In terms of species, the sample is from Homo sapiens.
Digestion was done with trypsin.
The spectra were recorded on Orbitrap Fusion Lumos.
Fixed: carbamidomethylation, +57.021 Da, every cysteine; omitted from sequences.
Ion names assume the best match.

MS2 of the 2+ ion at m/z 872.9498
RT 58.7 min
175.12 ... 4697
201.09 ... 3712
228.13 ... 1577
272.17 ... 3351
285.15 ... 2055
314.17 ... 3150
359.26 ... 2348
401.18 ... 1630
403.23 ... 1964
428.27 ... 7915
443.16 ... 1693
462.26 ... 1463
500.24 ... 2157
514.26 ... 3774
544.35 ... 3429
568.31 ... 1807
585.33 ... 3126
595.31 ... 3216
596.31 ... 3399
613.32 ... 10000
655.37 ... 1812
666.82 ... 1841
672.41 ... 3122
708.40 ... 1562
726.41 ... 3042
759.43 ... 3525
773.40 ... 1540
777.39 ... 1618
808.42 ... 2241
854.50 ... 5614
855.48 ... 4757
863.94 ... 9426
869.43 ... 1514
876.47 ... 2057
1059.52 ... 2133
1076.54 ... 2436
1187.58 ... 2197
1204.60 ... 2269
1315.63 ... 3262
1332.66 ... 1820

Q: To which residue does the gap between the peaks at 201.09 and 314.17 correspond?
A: The match is leucine or isoleucine (L/I): gap 113.08, residue mass 113.08.

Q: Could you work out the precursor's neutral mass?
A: 1743.885 Da, the result of (m/z minus 1.00728) times 2.

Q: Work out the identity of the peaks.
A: 175.12 = y1 +R, 272.17 = y2 +P, 428.27 = y3 +R, 777.39 = y6 +FSD, 876.47 = y7 +V, 1076.54 = y9 +AE, 1204.60 = y10 +Q, 1332.66 = y11 +Q, 666.82 = y11(2+), 808.42 = y14(2+) +ALV, 201.09 = b2 +EA, 314.17 = b3 +L, 869.43 = b8, 1059.52 = y9-NH3, 1187.58 = y10-NH3, 1315.63 = y11-NH3, 863.94 = precursor-H2O(2+), 228.13 = int VQ

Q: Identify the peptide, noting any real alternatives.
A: EALVQQAEVFSDRPR
Confidence in the match: 99%

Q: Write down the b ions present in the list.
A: b2, b3 and b8.